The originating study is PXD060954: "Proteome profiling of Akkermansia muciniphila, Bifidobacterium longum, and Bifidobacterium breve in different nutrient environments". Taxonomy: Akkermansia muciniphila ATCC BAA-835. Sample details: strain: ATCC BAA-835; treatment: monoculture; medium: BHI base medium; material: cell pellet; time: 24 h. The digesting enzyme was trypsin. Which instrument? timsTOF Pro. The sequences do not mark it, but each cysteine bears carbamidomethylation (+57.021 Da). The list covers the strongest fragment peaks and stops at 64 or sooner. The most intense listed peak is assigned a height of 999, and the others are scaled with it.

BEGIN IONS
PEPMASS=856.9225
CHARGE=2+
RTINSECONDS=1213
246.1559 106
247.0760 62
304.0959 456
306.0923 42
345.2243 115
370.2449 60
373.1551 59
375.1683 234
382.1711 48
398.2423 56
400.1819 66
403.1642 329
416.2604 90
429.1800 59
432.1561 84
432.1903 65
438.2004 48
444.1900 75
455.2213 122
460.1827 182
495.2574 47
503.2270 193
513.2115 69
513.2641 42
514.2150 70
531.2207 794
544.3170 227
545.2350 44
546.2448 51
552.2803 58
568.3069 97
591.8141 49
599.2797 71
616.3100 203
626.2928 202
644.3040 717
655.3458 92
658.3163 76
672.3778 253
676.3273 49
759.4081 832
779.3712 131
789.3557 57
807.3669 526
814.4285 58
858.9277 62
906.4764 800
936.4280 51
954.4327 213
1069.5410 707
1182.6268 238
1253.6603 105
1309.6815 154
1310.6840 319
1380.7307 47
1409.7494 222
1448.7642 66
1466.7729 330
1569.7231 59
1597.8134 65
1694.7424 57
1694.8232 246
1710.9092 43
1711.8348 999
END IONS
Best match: DMGVGALYFSQQAVAR, probability 99%
PTMs: none
Monoisotopic mass: 1711.8352 Da
Species: Akkermansia muciniphila
Precursor neutral mass: 1711.830 Da
Stretches of unproven order: A15-R16
Fragment assignments:
246.1559  y2
247.0760  b2
304.0959  b3
345.2243  y3
375.1683  a4
403.1642  b4
416.2604  y4
432.1903  a5
460.1827  b5
495.2574  int(ALYF)
503.2270  a6
513.2115  b6-H2O
531.2207  b6
544.3170  y5
591.8141  y10++
616.3100  a7
626.2928  b7-H2O
644.3040  b7
655.3458  y6-NH3
672.3778  y6
759.4081  y7
779.3712  a8
789.3557  b8-H2O
807.3669  b8
906.4764  y8
936.4280  b9-H2O
954.4327  b9
1069.5410  y9
1182.6268  y10
1253.6603  y11
1310.6840  y12
1409.7494  y13
1448.7642  y14-H2O
1466.7729  y14
1597.8134  y15